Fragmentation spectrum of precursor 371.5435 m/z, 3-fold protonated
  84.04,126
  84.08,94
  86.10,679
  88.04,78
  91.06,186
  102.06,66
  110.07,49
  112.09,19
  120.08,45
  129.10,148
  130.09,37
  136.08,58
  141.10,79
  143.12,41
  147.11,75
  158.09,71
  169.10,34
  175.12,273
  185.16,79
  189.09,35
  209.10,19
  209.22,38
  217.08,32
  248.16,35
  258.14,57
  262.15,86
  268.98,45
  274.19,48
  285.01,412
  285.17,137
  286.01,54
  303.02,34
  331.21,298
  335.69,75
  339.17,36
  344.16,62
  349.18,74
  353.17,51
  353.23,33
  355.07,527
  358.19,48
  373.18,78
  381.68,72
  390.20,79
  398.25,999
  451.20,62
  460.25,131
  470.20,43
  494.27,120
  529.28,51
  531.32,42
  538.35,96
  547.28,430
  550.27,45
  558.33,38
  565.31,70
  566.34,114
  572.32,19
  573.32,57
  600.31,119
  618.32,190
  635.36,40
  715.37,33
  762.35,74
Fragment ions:
175.12 y1 +R
274.19 y2 +V
331.21 y3 +G
460.25 y4 +E
547.28 y5 +S
618.32 y6 +A
715.37 y7 +P
358.19 y7 2+
285.17 b3 +RAG
398.25 b4 +L
248.16 b5 2+ +P
566.34 b6 +A
158.09 y1-NH3
600.31 y6-H2O
349.18 y7-H2O 2+
635.36 b7-H2O
538.35 a6
141.10 int(PA-CO)
169.10 int(PA)
189.09 int(SE-CO)
217.08 int(SE)
84.04 E-H2O immonium
86.10 L/I immonium
102.06 E immonium
112.09 R-NH3 immonium
Putative peptide: RAGLPASEGVR
Posterior probability: 0.99
Chemical formula: C46H81N17O15
Error: -1.0 ppm
Backbone bonds with an ion: 8 of 10
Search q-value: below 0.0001
Source protein: Chaperone protein HtpG (htpG, A0AAW3MNB6)

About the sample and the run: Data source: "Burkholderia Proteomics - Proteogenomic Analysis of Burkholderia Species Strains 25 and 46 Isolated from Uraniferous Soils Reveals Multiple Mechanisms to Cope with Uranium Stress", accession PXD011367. The sample was prepared from Burkholderia sp. H5.7(2011). Sample conditions: strain: SRS-46; genome: SAMN08567954; material: cells; treatment: uranyl nitrate; dose: 1000 µM uranium; time: 1 day; medium: 4 M medium with 0.04% yeast extract. Peptides were produced with trypsin as the protease. Which instrument? Q Exactive.